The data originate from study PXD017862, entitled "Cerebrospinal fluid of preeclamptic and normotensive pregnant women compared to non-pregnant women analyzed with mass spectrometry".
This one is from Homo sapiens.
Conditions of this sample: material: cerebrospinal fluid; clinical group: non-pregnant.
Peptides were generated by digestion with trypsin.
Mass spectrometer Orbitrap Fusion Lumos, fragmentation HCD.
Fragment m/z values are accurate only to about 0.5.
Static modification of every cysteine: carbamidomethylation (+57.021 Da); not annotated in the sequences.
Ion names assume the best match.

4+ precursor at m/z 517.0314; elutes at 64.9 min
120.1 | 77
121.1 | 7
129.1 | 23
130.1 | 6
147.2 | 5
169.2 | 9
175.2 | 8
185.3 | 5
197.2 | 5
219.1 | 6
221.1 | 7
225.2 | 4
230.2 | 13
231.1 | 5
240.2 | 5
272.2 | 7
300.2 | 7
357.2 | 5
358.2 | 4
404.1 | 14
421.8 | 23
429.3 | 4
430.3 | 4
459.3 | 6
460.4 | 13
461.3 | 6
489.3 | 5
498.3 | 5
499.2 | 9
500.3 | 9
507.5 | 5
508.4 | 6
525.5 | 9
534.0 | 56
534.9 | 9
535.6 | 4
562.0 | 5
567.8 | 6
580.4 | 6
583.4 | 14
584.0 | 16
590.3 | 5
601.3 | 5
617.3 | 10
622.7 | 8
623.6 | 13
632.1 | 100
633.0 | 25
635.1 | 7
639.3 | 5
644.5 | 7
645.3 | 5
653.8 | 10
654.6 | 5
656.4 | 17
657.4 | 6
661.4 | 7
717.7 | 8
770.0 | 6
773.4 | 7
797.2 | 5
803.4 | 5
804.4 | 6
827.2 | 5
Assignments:
- 175.2: y1
- 459.3: y3
- 230.2: y3++
- 404.1: y6++
- 460.4: y7++
- 534.0: y8++
- 583.4: y9++
- 632.1: y10++
- 421.8: y10+++
- 770.0: y12++
- 827.2: y13++
- 300.2: b2
- 656.4: b5
- 803.4: b6
- 272.2: a2
- 499.2: a4
- 120.1: immonium F
- 657.4: b5 isotope
Best hit: WLLNEFPVFITMDKRR - high, 99%
Elemental formula: C97H149N25O23S; Precursor mass error: -0.7 ppm; Intensity explained: 54%; Source protein: Contactin-1 (CNTN1, Q12860); Residues: 172-187; Taxon: Homo sapiens